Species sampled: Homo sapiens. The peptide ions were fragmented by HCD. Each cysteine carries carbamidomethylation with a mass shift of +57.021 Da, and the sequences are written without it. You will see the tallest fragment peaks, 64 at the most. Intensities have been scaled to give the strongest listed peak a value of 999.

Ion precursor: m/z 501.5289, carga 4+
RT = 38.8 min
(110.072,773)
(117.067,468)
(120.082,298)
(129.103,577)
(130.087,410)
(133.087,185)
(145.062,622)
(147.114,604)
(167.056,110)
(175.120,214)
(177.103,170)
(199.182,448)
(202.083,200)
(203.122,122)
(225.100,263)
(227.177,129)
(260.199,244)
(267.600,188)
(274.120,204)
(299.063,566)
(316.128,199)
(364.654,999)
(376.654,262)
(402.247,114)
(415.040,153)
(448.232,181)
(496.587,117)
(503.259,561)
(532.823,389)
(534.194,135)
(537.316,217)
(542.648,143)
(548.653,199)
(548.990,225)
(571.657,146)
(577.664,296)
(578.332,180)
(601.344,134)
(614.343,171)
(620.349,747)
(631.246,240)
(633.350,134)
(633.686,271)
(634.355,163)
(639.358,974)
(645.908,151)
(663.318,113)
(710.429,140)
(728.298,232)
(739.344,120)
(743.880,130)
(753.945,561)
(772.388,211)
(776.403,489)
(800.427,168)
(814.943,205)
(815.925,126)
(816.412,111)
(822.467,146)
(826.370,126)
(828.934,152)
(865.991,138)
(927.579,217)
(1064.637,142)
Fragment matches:
* 639.358 = y18³⁺
* 110.072 = immonium H
* 620.349 = y17³⁺
* 145.062 = b2
* 753.945 = y13²⁺
* 117.067 = a2
* 532.823 = y9²⁺
* 577.664 = y15³⁺
* 548.990 = y14³⁺ 13C
* 927.579 = y8
* 202.083 = b3
* 548.653 = y14³⁺
* 645.908 = y11²⁺
* 1064.637 = y9
* 710.429 = y12²⁺
* 865.991 = y15²⁺
* 601.344 = y16³⁺
* 227.177 = y2-H2O
* 826.370 = b9
Peptide call: SGGASHSELIHNLRKNGII
Match confidence: high, 99%
Close rivals: none close
Chemical formula: C85H143N29O27 | Theoretical neutral mass: 2002.0708 Da | Mass error: +7.8 ppm | Explained intensity: 37% | Backbone bonds with an ion: 11 of 18 | Protein match: Protein-L-isoaspartate(D-aspartate) O-methyltransferase (PCMT1, P22061) | Position in protein: 5-23 | Organism: Homo sapiens | Neutral mass: 2002.086 Da | Stretches of unproven order: N12-I19